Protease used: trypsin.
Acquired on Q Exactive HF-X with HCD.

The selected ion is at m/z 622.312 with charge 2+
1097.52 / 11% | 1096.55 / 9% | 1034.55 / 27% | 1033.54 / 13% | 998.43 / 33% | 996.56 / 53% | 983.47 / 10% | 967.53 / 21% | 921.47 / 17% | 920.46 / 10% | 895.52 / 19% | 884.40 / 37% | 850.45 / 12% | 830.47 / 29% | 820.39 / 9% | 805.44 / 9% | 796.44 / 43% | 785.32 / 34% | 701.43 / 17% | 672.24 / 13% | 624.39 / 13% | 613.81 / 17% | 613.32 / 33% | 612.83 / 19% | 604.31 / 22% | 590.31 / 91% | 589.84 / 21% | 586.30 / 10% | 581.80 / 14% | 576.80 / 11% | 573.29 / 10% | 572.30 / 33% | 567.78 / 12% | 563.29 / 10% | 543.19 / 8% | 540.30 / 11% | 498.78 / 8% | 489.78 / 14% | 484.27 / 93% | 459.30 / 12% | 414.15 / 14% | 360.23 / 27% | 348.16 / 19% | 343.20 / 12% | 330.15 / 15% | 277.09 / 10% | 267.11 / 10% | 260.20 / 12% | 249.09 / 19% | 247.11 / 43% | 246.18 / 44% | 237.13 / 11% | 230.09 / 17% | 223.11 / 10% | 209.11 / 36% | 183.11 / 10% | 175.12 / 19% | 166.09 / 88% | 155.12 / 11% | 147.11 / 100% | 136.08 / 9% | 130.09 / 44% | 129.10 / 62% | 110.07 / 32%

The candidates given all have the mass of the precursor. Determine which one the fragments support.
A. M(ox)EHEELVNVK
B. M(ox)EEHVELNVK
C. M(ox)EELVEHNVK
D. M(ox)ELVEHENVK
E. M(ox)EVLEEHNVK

A
How many b and y ions does each candidate match? 16 for A, 12 for B, 10 for C, 10 for D and 10 for E.

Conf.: 99%
Peak identities: 147.11 y1+ | 246.18 y2+ | 360.23 y3+ | 459.30 y4+ | 701.43 y6+ | 830.47 y7+ | 967.53 y8+ | 484.27 y8++ | 277.09 b2+ | 414.15 b3+ | 543.19 b4+ | 672.24 b5+ | 785.32 b6+ | 884.40 b7+ | 998.43 b8+ | 1097.52 b9+ | 129.10 y1-H2O+ | 130.09 y1-NH3+ | 343.20 y3-NH3+ | 820.39 b7-CH4SO+ | 249.09 a2+ | 590.31 precursor-CH4SO++ | 110.07 imm H
Apparently also in the isolation window: VM(ox)TVGDHQLVK [z=2] - 247.11 b2+ | 348.16 b3+ | 624.39 y5+ | 796.44 y7+ | 895.52 y8+ | 996.56 y9+